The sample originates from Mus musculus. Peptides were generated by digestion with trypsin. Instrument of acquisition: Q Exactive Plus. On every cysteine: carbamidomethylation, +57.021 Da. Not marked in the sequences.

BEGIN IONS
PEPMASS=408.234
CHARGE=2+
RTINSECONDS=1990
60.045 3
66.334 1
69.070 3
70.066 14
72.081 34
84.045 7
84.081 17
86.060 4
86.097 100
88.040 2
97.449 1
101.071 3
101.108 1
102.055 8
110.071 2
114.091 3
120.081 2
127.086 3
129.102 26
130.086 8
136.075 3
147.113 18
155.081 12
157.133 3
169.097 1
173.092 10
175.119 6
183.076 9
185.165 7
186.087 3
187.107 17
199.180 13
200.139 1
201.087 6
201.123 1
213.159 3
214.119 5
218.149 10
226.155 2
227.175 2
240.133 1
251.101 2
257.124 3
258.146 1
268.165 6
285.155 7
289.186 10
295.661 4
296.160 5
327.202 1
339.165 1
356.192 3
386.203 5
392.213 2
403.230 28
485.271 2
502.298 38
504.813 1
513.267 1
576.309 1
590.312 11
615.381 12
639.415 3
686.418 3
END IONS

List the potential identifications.
EAIVNAAK
Conf.: firm

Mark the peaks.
[(72.08, "immonium V"), (84.05, "immonium E-H2O"), (84.08, "immonium K-NH3"), (86.10, "immonium L/I"), (101.11, "immonium K"), (102.06, "a1"), (129.10, "y1-H2O"), (130.09, "y1-NH3"), (147.11, "y1"), (173.09, "a2"), (183.08, "b2-H2O"), (185.17, "int. IV-CO"), (186.09, "int. NA"), (200.14, "y2-H2O"), (201.09, "b2"), (201.12, "y2-NH3"), (213.16, "int. IV"), (214.12, "int. VN"), (218.15, "y2"), (257.12, "int. NAA"), (285.16, "int. VNA"), (289.19, "y3"), (296.16, "b3-H2O"), (327.20, "int. IVN"), (356.19, "int. VNAA"), (386.20, "y4-NH3"), (403.23, "y4"), (485.27, "y5-NH3"), (502.30, "y5"), (615.38, "y6"), (686.42, "y7")]

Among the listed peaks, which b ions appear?
b2.

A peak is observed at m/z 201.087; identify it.
At m/z 201.087 the ion is b2, which denotes the first 2 residues (EA), charge 1+.

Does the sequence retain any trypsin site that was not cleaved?
Missed sites: 0.